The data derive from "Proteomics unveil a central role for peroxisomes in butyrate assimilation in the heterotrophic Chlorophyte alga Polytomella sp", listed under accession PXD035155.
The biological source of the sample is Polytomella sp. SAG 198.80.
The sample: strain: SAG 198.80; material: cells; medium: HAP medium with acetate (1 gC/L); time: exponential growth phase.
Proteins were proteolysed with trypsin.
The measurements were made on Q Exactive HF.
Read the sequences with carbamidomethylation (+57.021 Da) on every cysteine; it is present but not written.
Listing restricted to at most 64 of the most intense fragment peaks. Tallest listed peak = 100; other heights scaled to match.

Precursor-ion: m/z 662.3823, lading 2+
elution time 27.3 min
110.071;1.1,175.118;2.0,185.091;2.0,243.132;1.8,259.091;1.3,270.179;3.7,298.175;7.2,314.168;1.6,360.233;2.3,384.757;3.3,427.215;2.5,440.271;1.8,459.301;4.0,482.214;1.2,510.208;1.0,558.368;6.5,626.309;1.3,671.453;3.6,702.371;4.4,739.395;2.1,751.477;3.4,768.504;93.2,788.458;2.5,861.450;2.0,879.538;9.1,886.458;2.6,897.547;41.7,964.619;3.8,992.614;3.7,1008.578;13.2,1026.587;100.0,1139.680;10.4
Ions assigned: y1 at 175.12, y3 at 360.23, y4 at 459.30, y5 at 558.37, y6 at 671.45, y7 at 768.50, y7 2+ at 384.76, y8 at 897.55, y9 at 1026.59, y10 at 1139.68, b2 at 185.09, b3 at 298.18, b4 at 427.22, y7-NH3 at 751.48, y8-H2O at 879.54, y8-H2O 2+ at 440.27, y9-H2O at 1008.58, a3 at 270.18, internal-IE at 243.13, internal-EE at 259.09, internal-AIE at 314.17
Candidate: (+42.01)-AAIEEPIVVGKR
Confidence in the match: 99%
Elemental formula: C59H102N16O18 | Mass error: -4.3 ppm | Bonds covered: 9 of 11 | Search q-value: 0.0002 | Protein match: Uncharacterized protein (PPAR00522_LOCUS20452, A0A7S0VLB8)